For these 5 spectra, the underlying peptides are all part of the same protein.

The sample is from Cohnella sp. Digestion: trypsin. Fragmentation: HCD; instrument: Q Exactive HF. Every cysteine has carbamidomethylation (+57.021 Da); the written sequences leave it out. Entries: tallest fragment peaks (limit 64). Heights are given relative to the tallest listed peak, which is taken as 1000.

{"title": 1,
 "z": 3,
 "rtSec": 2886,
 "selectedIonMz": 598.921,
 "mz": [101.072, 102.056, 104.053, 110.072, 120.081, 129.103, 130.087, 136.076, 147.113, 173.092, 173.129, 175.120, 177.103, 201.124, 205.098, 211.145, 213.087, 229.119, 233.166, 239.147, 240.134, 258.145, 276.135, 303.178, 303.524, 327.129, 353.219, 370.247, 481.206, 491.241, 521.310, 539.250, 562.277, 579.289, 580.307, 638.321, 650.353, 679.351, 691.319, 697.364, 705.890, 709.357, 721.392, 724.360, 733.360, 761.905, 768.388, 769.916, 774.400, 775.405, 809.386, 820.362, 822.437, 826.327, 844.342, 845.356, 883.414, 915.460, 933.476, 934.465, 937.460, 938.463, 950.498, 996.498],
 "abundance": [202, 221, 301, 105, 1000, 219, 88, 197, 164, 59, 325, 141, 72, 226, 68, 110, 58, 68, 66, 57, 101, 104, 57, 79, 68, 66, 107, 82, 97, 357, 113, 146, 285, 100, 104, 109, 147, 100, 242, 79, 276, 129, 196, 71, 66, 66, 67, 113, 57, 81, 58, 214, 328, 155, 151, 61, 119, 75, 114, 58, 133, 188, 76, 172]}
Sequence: EHDVFDTMEEAGMQR (confidence 0.99)
Fragment annotation: imm(F) = 120.081, y4 = 491.241, imm(M) = 104.053, y5 = 562.277, y6 = 691.319, a1 = 102.056, y7 = 820.362, imm(Q) = 101.072, b7 = 844.342, y1 = 175.120, imm(H) = 110.072, b4 = 481.206, y2 = 303.178

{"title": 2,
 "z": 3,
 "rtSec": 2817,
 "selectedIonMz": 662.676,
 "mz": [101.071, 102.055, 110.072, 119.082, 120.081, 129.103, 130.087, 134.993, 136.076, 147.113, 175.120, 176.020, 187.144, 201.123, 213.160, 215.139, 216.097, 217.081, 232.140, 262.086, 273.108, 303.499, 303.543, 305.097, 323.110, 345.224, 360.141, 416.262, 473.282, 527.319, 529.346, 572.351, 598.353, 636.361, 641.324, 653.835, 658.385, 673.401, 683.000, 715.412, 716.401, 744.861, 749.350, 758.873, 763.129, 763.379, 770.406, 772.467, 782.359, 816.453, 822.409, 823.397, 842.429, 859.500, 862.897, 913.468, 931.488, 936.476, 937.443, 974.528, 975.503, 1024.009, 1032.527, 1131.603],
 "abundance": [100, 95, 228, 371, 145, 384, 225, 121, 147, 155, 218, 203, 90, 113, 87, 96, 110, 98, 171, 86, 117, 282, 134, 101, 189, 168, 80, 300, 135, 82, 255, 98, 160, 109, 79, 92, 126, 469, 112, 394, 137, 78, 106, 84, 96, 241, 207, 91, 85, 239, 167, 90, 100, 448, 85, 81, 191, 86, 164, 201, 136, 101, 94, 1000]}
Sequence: KGDILADGPSTDTGELALGR (confidence 0.99)
Fragment annotation: y7 = 715.412, y4 = 416.262, y5 = 529.346, y8 = 816.453, y1 = 175.120, b8 = 770.406, y9 = 931.488, y2 = 232.140, y3 = 345.224, b6 = 598.353, y6 = 658.385, imm(E) = 102.055, y10 = 1032.527, b10-H2O = 936.476, b5 = 527.319, y9-H2O = 913.468

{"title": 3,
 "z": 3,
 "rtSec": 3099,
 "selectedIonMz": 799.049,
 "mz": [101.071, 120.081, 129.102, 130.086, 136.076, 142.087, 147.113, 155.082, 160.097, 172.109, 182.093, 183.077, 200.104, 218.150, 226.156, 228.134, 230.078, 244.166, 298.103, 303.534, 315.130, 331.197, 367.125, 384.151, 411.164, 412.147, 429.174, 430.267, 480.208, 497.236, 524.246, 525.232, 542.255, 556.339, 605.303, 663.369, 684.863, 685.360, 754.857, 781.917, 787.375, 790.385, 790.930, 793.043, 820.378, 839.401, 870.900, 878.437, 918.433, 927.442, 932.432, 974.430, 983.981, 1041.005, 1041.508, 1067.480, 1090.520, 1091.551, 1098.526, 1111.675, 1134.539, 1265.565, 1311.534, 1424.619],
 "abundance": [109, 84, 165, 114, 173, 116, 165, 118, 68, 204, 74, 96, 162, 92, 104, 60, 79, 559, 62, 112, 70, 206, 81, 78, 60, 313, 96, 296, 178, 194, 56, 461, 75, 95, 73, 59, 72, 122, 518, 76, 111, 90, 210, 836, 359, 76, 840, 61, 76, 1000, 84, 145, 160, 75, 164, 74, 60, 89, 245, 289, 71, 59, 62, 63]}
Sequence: QADNILTMPSDRVDYMDVSPK (confidence 0.99)
Fragment annotation: y16++ = 927.442, y15++ = 870.900, precursor-H2O+++ = 793.043, y2 = 244.166, y13++ = 754.857, b5-NH3 = 525.232, y14++ = 820.378, b4-NH3 = 412.147, y4 = 430.267, y19++ = 1098.526, y3 = 331.197, a2 = 172.109, imm(Y) = 136.076, y1-H2O = 129.102, y1 = 147.113, y18++ iso1 = 1041.508, b2 = 200.104, y17++ = 983.981, b17-H2O++ = 974.430, y1-NH3 = 130.086, a1 = 101.071, y2-H2O = 226.156, b4 = 429.174, b2-NH3 = 183.077, int DN = 230.078, y7 = 839.401, y16-H2O++ = 918.433, y18++ = 1041.005, b5 = 542.255, b2-H2O = 182.093, b19-H2O++ = 1067.480, y10++ = 605.303, b3 = 315.130, b3-NH3 = 298.103, b4-H2O = 411.164, int NI = 228.134, b5-H2O = 524.246

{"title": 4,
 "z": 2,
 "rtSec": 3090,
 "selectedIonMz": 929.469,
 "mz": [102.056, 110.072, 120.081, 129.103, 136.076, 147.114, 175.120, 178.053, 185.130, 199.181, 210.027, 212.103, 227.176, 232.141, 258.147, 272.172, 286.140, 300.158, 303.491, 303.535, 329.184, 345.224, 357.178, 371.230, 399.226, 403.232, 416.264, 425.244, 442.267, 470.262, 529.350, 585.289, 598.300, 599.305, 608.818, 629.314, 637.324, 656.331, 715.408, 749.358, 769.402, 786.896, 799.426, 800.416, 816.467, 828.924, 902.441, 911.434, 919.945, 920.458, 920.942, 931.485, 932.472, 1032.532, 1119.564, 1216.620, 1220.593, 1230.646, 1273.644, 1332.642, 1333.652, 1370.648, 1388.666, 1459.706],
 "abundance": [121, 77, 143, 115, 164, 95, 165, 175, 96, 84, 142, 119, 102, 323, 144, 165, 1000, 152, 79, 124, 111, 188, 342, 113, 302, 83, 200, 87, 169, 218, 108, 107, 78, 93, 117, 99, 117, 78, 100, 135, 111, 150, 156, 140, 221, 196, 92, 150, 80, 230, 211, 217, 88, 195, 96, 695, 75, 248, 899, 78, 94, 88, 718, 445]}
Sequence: GDILADGPSTDTGELALGR (confidence 0.99)
Fragment annotation: b3 = 286.140, y13 = 1273.644, y14 = 1388.666, y12 = 1216.620, y15 = 1459.706, int LADG = 357.178, y2 = 232.141, b4 = 399.226, precursor-H2O++ = 920.458, y8 = 816.467, b5 = 470.262, y9 = 931.485, precursor-NH3++ = 920.942, y4 = 416.264, y10 = 1032.532, y3 = 345.224, a5 = 442.267, y1 = 175.120, y8-NH3 = 799.426, int LAD = 300.158, y16++ = 786.896, a3 = 258.147, imm(E) = 102.056, y13++ = 637.324, y12++ = 608.818, a4 = 371.230, y5 = 529.350, b6 = 585.289, int IL = 227.176, y7 = 715.408, int LA = 185.130, y11 = 1119.564, y14-H2O = 1370.648, int IL-CO = 199.181

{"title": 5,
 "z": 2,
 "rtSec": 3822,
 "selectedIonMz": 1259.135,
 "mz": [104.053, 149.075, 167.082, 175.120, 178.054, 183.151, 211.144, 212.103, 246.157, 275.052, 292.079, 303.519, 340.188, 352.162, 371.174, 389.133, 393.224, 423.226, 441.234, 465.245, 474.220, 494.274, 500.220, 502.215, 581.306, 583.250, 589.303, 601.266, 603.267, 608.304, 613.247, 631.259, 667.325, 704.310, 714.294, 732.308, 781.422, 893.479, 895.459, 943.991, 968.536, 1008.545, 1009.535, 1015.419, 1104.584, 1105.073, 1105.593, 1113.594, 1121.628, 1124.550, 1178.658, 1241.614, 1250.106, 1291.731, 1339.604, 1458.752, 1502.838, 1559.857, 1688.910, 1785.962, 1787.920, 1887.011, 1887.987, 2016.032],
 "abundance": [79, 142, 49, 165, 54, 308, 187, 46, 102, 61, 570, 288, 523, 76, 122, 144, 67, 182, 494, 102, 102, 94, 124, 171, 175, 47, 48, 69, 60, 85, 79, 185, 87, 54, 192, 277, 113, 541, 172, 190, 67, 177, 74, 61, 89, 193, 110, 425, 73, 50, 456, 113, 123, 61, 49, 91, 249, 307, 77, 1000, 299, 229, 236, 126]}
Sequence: MCPIETPEGPNIGLINSLSTFAR (confidence 0.99)
Fragment annotation: y17 = 1785.962, b2 = 292.079, y17++ = 893.479, int PIE = 340.188, int PIET = 441.234, y11 = 1178.658, y21++ = 1113.594, int PI-CO = 183.151, y15 = 1559.857, b6 = 732.308, y14 = 1502.838, y18 = 1887.011, y21-NH3++ = 1105.073, b6-H2O = 714.294, y18++ = 943.991, int PI = 211.144, b5 = 631.259, y9 = 1008.545, y5 = 581.306, y8 = 895.459, b4 = 502.215, y1 = 175.120, b3 = 389.133, y19 = 2016.032, int CPIE = 500.220, int CPI = 371.174, y7 = 781.422, y2 = 246.157, a4 = 474.220, y4 = 494.274, int PEGPNI = 608.304, b5-H2O = 613.247, imm(M) = 104.053, y16 = 1688.910, y10 = 1121.628, y3 = 393.224, b9 = 1015.419, y12 = 1291.731, a5 = 603.267, a6 = 704.310, b12 = 1339.604, int PN = 212.103

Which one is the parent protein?
DNA-directed RNA polymerase subunit beta (rpoB, A0ABT6T956, Cohnella hashimotonis).

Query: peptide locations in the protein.
MCPIETPEGPNIGLINSLSTFAR (511-533), QADNILTMPSDRVDYMDVSPK (596-616), KGDILADGPSTDTGELALGR (738-757), GDILADGPSTDTGELALGR (739-757), EHDVFDTMEEAGMQR (997-1011).

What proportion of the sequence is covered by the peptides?
The coverage comes to 79 of 1180 residues, or 7%.